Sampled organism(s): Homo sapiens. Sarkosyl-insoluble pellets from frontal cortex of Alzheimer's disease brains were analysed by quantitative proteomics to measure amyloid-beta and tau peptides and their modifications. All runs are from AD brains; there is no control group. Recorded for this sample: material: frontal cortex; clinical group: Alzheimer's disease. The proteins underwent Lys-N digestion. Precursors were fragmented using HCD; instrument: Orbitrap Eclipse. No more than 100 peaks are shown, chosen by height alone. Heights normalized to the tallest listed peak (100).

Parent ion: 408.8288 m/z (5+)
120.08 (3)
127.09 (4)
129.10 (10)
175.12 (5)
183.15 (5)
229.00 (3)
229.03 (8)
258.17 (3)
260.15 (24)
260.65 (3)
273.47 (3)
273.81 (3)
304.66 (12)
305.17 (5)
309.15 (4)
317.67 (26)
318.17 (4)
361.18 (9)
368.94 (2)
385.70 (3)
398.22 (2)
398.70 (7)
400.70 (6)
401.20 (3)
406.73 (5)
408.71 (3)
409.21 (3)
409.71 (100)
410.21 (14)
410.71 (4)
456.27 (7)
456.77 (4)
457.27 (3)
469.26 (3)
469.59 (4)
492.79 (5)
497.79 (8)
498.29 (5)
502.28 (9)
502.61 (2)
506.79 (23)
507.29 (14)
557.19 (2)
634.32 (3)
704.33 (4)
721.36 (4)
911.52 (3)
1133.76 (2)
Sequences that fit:
1. KIGRIEDVTPIPSDSTRR [0.90]
Modifications: none; Theoretical neutral mass: 2039.1124 Da; Explained intensity: 44%; Bonds covered: 8 of 17; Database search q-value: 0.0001; Source protein: Small ribosomal subunit protein uS11 (RPS14, P62263); Precursor neutral mass: 2039.108 Da
What each peak is:
  317.67 y5^2
  260.15 y4^2
  506.79 b9^2
  507.29 b9^2 M+1
  361.18 y6^2
  497.79 b9-H2O^2
  456.27 b8^2
  400.70 y7-H2O^2
  406.73 b7^2
  498.29 b9-H2O^2 M+1
  175.12 y1
  704.33 y6-NH3
  456.77 b8^2 M+1
  318.17 y5^2 M+1
  309.15 y5-NH3^2
  721.36 y6
  260.65 y4^2 M+1
  273.47 y7^3
  911.52 b8
  273.81 y7^3 M+1
  634.32 y5
  401.20 y7-NH3^2
  398.22 b7-NH3^2